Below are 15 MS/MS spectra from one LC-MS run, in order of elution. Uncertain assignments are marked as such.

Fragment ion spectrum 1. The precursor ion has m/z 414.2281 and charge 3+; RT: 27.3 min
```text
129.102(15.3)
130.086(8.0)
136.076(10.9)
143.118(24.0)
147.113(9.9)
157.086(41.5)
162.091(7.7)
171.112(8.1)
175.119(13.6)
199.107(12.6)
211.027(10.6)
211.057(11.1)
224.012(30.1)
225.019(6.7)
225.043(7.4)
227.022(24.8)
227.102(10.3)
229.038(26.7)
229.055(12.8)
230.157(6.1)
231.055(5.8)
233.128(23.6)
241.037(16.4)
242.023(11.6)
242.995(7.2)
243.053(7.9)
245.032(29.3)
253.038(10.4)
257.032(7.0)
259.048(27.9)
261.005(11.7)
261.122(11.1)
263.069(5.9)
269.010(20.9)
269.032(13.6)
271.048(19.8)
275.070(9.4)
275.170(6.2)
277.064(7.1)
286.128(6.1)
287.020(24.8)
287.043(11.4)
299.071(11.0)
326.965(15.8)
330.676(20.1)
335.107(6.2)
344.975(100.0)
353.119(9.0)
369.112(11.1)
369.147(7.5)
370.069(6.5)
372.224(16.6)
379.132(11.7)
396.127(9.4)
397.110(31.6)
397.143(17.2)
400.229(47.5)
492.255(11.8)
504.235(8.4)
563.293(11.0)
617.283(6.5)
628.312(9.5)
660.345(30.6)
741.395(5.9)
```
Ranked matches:
1. KPLC(+57.02)ELQPGAK (75%)
2. anything else (25%)
Ion assignments: {"y4": 372.224, "y1-H2O": 129.102, "y1": 147.113, "b5": 628.312, "y1-NH3": 130.086, "y3": 275.170, "b6": 741.395}

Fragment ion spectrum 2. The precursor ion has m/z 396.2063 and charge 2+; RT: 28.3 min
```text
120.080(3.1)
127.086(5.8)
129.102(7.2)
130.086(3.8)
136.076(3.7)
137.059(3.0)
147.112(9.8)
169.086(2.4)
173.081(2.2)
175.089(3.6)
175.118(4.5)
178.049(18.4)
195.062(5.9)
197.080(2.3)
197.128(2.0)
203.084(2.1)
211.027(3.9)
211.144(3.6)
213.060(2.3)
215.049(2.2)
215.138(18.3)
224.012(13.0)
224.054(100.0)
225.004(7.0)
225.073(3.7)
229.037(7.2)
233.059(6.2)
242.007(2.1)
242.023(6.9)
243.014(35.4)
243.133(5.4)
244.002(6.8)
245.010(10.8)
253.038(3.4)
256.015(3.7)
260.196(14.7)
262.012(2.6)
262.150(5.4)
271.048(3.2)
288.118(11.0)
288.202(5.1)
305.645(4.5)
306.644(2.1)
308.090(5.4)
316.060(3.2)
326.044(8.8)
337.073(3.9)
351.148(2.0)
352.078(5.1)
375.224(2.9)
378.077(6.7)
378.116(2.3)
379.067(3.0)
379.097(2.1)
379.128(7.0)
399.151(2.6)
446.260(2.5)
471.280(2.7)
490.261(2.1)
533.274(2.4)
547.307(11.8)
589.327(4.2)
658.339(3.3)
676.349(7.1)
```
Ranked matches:
1. AMVIDSR (30%)
2. anything else (70%)
Ion assignments: {"y2": 262.150, "y1": 175.118, "y5": 589.327, "a2": 175.089, "y4": 490.261, "b2": 203.084}

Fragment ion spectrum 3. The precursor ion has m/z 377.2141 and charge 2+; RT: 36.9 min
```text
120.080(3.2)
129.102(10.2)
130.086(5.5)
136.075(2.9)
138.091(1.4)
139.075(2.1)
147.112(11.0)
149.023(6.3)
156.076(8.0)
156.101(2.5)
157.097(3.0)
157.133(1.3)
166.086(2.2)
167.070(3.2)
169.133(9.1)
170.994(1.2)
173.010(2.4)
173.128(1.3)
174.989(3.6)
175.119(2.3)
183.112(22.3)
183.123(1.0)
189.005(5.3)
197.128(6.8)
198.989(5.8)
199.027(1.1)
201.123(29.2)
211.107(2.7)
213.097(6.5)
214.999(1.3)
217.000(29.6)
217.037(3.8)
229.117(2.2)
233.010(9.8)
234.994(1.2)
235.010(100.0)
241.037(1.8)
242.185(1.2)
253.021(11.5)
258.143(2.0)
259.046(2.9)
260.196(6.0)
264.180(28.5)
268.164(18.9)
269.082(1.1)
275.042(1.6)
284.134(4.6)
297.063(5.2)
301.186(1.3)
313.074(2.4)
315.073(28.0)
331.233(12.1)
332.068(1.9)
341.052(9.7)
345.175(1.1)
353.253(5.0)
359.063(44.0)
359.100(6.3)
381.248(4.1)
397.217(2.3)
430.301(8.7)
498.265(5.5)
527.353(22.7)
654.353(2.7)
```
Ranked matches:
1. VGVTLAGH (90%)
Ion assignments: {"a2": 129.102, "y1": 156.076, "y2": 213.097, "y5": 498.265, "y3": 284.134, "b2": 157.097, "y7": 654.353, "y4": 397.217}

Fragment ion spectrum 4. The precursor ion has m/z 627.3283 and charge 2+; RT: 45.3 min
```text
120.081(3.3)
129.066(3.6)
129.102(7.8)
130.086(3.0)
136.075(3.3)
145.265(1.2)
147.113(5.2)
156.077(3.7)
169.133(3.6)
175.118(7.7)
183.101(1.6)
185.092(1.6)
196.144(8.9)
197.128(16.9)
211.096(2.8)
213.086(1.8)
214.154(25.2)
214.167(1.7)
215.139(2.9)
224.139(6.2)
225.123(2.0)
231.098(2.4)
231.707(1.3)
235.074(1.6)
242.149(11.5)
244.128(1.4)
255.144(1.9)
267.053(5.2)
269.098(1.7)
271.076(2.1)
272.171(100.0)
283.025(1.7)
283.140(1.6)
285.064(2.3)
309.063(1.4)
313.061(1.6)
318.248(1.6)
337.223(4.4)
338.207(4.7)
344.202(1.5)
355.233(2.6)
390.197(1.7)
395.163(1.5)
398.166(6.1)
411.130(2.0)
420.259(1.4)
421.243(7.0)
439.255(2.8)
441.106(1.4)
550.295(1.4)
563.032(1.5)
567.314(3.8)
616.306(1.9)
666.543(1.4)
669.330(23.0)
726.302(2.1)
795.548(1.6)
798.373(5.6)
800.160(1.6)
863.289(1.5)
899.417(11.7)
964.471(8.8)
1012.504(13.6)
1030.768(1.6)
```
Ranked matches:
1. QILTEPNADPR (99%)
Ion assignments: {"y2": 272.171, "a2": 214.154, "y6": 669.330, "LT-H2O internal": 197.128, "y9": 1012.504, "y8": 899.417, "b2": 242.149, "b9-H2O": 964.471, "y1": 175.118, "b2-H2O": 224.139, "PNAD internal": 398.166, "y7": 798.373, "b3-NH3": 338.207, "b3-H2O": 337.223, "b5-H2O": 567.314, "LT internal": 215.139, "b4-NH3": 439.255, "b3": 355.233, "TE internal": 231.098, "b2-NH3": 225.123, "y2-NH3": 255.144, "DP internal": 213.086, "DP-CO internal": 185.092, "PNA internal": 283.140}

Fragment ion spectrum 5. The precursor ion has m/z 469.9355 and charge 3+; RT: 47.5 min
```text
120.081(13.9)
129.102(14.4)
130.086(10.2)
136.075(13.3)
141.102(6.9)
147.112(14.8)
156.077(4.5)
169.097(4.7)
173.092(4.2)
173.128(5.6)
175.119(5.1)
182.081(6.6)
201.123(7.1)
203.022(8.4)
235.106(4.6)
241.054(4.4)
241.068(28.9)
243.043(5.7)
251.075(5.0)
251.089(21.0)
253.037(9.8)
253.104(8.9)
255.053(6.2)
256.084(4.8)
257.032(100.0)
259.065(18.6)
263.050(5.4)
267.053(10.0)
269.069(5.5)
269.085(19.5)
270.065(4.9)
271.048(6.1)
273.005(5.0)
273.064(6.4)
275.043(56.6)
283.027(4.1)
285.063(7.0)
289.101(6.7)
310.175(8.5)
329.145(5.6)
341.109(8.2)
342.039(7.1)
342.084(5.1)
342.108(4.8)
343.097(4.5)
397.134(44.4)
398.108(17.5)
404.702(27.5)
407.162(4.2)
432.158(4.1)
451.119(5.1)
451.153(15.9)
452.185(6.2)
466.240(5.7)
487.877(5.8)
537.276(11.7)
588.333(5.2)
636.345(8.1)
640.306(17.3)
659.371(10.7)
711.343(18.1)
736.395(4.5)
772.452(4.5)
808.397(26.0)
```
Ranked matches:
1. SIHQAVIAEQLAK (90%)
Ion assignments: {"y1": 147.112, "y1-H2O": 129.102, "b5": 537.276, "y6": 659.371, "y1-NH3": 130.086, "b6": 636.345, "b2": 201.123, "b4": 466.240, "a2": 173.128, "y5": 588.333, "y7": 772.452}

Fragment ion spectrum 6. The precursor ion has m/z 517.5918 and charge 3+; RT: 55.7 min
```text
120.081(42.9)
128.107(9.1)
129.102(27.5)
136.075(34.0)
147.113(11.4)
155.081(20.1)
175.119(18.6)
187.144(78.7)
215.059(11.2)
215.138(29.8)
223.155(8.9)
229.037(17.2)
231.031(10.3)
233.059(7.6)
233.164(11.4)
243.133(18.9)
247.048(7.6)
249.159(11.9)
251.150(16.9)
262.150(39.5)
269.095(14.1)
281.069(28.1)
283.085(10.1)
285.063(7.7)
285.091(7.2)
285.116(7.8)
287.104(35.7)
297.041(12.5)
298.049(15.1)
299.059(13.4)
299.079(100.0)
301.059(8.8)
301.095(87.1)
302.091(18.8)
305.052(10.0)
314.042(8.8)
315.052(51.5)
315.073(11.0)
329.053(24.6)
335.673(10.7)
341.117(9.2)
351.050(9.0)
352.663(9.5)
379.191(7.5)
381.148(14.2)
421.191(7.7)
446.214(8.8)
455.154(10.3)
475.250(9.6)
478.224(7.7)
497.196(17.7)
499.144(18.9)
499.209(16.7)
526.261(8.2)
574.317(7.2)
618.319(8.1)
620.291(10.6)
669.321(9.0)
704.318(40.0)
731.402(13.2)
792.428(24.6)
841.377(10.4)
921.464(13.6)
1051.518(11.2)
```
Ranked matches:
1. TIPGMPLHPETDSR (99%)
Ion assignments: {"a2": 187.144, "y6": 704.318, "y2": 262.150, "b2": 215.138, "y1": 175.119, "y9": 1051.518, "y11^2+": 620.291, "y7": 841.377, "y6^2+": 352.663, "y12^3+": 446.214, "y9^2+": 526.261, "y7^2+": 421.191, "y4": 478.224}

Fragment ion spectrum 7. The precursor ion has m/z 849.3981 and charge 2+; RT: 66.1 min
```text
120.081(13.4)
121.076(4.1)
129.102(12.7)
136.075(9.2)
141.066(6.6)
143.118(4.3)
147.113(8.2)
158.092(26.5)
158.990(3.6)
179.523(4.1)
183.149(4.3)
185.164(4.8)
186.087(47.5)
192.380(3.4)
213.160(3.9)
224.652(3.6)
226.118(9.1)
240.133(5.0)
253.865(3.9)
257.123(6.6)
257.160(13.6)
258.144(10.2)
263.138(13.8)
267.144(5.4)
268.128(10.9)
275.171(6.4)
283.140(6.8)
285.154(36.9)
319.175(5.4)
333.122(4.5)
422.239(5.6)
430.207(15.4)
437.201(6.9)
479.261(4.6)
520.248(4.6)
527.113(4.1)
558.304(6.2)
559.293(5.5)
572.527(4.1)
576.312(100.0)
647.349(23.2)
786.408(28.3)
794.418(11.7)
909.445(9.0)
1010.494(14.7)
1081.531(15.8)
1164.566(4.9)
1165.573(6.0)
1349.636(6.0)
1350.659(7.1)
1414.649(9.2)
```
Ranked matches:
1. NAVGQM(+15.99)ATDFAPGFQK (99%)
Ion assignments: {"y5": 576.312, "b2": 186.087, "b3": 285.154, "a2": 158.092, "y6": 647.349, "y10": 1081.531, "PGFQ internal": 430.207, "y9": 1010.494, "a3": 257.160, "imm(F)": 120.081, "y1-H2O": 129.102, "y7": 794.418, "b3-NH3": 268.128, "y2-NH3": 258.144, "APG internal": 226.118, "y8": 909.445, "y1": 147.113, "y2": 275.171, "y11-CH4SO M+1": 1165.573, "y3": 422.239, "b3-H2O": 267.144, "y11-CH4SO": 1164.566, "y4": 479.261, "GQM(+15.99) internal": 333.122}

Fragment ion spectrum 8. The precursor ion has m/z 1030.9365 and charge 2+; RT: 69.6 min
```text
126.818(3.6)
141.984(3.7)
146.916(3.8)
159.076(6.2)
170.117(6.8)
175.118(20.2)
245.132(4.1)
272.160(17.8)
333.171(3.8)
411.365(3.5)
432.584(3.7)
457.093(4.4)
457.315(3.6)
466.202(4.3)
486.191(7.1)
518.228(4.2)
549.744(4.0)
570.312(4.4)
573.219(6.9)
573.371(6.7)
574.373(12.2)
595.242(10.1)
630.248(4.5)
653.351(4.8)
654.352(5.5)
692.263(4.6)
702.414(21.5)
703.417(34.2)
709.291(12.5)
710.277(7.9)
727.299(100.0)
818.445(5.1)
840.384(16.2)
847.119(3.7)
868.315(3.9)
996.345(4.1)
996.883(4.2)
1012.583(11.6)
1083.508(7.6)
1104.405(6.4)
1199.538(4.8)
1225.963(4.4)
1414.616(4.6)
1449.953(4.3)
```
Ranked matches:
1. SALMDESEDSGVIPGSHSEN (99%)
Ion assignments: {"y7": 727.299, "b3": 272.160, "y8": 840.384, "y7-H2O": 709.291, "PGSHSE internal": 595.242, "y7-NH3": 710.277, "y11": 1083.508, "y4": 486.191, "y5": 573.219, "b11-H2O": 1104.405, "b2": 159.076, "y14": 1414.616, "y6": 630.248, "PGSHS internal": 466.202, "b5": 518.228, "LM internal": 245.132}

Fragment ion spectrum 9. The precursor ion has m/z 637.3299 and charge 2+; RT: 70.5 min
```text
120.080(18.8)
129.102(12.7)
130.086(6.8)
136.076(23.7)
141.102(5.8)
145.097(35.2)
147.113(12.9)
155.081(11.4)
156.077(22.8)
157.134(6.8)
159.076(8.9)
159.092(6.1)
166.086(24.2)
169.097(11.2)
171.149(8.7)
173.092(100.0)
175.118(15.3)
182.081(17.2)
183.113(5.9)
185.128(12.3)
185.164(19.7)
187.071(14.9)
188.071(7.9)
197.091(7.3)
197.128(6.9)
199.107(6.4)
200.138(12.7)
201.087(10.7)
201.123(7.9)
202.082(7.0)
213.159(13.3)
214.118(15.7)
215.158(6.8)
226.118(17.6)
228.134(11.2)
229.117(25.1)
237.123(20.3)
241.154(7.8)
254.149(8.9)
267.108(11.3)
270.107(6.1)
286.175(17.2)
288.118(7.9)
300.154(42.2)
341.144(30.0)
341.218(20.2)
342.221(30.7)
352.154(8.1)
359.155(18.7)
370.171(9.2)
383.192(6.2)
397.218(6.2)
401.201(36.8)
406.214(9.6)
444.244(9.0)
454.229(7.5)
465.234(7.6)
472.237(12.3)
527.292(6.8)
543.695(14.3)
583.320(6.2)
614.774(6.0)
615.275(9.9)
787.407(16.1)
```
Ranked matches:
1. VNSSVGFSVLQH (80%)
2. anything else (20%)
Ion assignments: {"y1": 156.077, "imm(F)": 120.080, "y7": 787.407, "b2": 214.118, "y2-NH3": 267.108, "b4-H2O": 370.171, "b2-NH3": 197.091, "y5": 583.320, "y3": 397.218}

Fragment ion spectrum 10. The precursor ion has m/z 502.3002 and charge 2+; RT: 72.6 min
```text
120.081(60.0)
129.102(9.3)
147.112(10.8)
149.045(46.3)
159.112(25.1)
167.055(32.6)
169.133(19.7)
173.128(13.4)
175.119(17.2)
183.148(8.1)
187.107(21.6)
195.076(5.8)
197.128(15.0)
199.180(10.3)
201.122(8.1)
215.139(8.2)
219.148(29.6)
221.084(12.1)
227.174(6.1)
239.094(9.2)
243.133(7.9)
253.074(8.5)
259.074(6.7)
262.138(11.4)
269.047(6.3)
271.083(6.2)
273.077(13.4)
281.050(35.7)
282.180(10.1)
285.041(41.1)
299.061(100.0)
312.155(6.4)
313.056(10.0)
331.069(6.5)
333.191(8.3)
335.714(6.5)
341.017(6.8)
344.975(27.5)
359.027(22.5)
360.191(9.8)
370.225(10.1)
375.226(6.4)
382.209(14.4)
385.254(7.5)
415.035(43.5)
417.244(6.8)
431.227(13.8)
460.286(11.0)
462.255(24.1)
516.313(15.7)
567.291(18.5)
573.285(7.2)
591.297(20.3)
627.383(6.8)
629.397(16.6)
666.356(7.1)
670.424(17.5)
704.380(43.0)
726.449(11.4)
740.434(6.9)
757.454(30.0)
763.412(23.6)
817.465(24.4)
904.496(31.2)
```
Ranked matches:
1. FVQLVLER (90%)
Ion assignments: {"imm(F)": 120.081, "y6": 757.454, "a2": 219.148, "y1": 175.119, "y5": 629.397, "y4": 516.313, "y6-H2O^2+": 370.225, "y6-NH3": 740.434, "y3": 417.244}

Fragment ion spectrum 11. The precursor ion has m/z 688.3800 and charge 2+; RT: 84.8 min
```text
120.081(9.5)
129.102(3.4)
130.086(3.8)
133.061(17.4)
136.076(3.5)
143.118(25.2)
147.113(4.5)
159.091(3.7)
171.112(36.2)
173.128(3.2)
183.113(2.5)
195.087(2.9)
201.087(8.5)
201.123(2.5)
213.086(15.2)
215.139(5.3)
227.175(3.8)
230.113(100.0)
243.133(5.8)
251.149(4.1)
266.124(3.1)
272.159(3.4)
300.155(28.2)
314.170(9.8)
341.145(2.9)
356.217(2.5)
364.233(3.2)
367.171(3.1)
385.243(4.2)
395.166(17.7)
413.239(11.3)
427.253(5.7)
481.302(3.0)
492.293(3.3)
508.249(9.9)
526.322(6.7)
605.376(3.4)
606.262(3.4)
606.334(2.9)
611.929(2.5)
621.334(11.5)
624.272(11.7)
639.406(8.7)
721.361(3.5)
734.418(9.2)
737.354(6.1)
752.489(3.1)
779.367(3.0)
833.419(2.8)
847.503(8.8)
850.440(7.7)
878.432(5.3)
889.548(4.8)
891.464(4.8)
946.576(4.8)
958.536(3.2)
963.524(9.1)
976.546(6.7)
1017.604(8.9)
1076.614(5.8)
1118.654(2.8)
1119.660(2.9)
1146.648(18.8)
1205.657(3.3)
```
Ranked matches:
1. VAELLLLHGAEPN (99%)
Ion assignments: {"y2": 230.113, "b2": 171.112, "b3": 300.155, "a2": 143.118, "b11": 1146.648, "HGAE internal": 395.166, "y1": 133.061, "y2-NH3": 213.086, "y6": 624.272, "b4": 413.239, "AEL internal": 314.170, "y9": 963.524, "b10": 1017.604, "b6": 639.406, "AE internal": 201.087, "y8": 850.440, "b5": 526.322, "y7": 737.354, "EL internal": 243.133, "y10": 1076.614, "AELL internal": 427.253, "EL-CO internal": 215.139, "b8": 889.548, "b9": 946.576, "a4": 385.243, "LH internal": 251.149, "LL internal": 227.175, "a3": 272.159, "y6-H2O": 606.262, "y11": 1205.657, "LLH internal": 364.233, "b7": 752.489, "HGA internal": 266.124, "HG internal": 195.087, "a11 M+1": 1119.660, "y3-H2O": 341.145, "y8-NH3": 833.419, "a11": 1118.654, "ELL internal": 356.217}

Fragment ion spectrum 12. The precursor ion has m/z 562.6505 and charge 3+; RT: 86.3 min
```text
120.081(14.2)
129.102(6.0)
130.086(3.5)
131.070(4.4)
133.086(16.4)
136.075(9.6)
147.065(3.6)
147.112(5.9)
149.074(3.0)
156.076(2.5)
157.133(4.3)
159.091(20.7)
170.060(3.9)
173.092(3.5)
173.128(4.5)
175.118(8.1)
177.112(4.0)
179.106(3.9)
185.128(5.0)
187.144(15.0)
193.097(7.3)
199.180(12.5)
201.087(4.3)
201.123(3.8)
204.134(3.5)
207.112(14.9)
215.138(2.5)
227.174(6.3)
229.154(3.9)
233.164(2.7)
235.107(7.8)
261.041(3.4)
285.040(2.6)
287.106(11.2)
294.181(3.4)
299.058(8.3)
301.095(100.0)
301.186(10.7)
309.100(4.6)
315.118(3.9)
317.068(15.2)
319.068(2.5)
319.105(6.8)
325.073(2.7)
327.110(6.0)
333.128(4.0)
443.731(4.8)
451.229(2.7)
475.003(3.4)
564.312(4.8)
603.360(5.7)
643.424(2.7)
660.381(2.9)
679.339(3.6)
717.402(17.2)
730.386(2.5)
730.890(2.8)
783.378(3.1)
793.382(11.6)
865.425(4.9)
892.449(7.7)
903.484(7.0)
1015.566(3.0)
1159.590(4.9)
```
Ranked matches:
1. ILAEMLSNRPIFPGK (70%)
2. anything else (30%)
Ion assignments: {"imm(F)": 120.081, "a2": 199.180, "y3": 301.186, "b2": 227.174, "y1-H2O": 129.102, "y1": 147.112, "y1-NH3": 130.086, "y2": 204.134, "y9": 1015.566, "y13^2+ M+1": 730.890, "y13^2+": 730.386}

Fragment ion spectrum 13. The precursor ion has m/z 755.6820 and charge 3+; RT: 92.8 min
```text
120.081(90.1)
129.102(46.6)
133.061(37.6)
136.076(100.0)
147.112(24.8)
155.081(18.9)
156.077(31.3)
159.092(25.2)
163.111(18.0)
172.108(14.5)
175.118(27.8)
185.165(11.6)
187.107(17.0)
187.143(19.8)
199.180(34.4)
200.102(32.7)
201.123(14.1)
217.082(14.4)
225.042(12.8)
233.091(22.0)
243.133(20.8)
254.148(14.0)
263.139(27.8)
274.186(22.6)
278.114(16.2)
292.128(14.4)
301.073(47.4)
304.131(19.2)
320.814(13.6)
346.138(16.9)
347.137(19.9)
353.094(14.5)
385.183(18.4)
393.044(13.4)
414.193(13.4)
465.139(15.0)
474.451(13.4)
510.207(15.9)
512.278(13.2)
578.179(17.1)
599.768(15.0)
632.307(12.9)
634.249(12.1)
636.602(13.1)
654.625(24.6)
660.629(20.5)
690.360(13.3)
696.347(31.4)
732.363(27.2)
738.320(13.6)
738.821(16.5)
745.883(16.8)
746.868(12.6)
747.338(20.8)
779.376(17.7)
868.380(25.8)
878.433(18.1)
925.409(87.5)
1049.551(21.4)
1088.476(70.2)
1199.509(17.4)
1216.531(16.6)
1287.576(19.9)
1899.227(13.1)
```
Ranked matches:
1. QAAAYGLGVM(+15.99)AQYGGDNYRPF (90%)
Ion assignments: {"imm(Y)": 136.076, "imm(F)": 120.081, "y8": 925.409, "y9": 1088.476, "b2": 200.102, "y5": 696.347, "y2": 263.139, "b8": 732.363, "y7": 868.380, "M(+15.99)AQ internal": 347.137, "y11": 1287.576, "GVM(+15.99) internal": 304.131, "y10-NH3": 1199.509, "y10": 1216.531, "YGG internal": 278.114, "y10-H2O^2+": 599.768, "a2": 172.108, "AYG internal": 292.128}

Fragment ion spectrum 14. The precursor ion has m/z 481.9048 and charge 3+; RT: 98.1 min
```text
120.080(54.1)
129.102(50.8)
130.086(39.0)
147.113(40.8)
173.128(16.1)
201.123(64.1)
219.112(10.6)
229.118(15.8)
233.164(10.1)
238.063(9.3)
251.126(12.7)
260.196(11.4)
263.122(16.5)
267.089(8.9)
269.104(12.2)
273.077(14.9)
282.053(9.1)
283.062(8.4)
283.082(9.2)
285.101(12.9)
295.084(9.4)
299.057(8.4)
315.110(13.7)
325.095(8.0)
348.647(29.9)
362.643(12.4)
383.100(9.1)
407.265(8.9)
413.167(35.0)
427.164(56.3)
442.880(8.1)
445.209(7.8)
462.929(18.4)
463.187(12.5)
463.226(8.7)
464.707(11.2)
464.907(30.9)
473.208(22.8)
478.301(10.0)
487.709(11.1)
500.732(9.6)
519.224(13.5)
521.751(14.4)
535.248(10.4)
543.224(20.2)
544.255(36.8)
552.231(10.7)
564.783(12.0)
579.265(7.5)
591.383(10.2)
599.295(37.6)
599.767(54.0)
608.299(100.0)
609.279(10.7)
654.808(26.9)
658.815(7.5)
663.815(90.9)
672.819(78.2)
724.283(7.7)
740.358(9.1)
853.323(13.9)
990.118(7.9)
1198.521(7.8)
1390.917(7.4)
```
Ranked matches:
1. VESLQEEIAFLK plus a calcium ion in place of two protons (+37.947 Da), site not determined (90%)
Ion assignments: {"y10^2+": 608.299, "y11-H2O^2+": 663.815, "y11^2+": 672.819, "a2": 201.123, "imm(F)": 120.080, "y1-H2O": 129.102, "y1": 147.113, "y1-NH3": 130.086, "y10-H2O^2+": 599.295, "b2": 229.118, "b7": 853.323, "y9^2+": 564.783, "y2": 260.196, "AF internal": 219.112, "y5": 591.383, "y4": 478.301, "y3": 407.265, "b6": 724.283}

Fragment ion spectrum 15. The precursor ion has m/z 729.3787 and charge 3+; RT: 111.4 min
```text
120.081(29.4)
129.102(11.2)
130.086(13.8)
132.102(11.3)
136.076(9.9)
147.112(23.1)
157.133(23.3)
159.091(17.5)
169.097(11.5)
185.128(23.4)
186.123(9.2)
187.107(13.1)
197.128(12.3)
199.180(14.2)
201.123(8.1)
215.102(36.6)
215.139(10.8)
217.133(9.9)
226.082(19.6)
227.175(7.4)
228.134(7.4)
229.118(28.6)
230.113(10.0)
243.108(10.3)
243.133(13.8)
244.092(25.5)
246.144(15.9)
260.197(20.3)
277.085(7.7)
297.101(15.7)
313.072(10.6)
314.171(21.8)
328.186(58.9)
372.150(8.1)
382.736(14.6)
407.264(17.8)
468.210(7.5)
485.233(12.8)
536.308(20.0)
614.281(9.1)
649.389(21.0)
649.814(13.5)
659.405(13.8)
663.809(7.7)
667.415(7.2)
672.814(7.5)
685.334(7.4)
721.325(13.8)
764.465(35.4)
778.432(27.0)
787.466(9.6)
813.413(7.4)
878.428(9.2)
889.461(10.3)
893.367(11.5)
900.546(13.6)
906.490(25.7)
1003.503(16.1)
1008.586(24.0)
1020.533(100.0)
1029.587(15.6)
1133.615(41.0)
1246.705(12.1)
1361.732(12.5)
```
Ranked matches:
1. EM(+15.99)PAFTAELTAPFPPVGAPVK (85%)
2. anything else (15%)
Ion assignments: {"y20-NH3^2+": 1020.533, "y8": 764.465, "imm(F)": 120.081, "y10": 1008.586, "y1": 147.112, "AEL internal": 314.171, "y8^2+": 382.736, "y1-NH3": 130.086, "b8": 893.367, "y1-H2O": 129.102, "b2": 277.085, "VGA internal": 228.134, "y7": 667.415}

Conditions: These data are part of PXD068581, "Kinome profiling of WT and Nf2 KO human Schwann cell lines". This one is from Homo sapiens. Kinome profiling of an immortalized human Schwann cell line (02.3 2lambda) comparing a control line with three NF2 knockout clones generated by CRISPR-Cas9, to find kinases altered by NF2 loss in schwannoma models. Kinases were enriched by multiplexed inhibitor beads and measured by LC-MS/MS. Sample conditions: strain: hTERT ipn02.3 2lambda Schwann cell line; material: cultured Schwann cells; genotype: NF2 knockout; clone: NF2 knockout clone 3; medium: DMEM with 10% fetal bovine serum; extract: multiplexed kinase inhibitor bead (MIB) enrichment. Enzyme: trypsin. MS instrument: Q Exactive HF | fragmentation: HCD.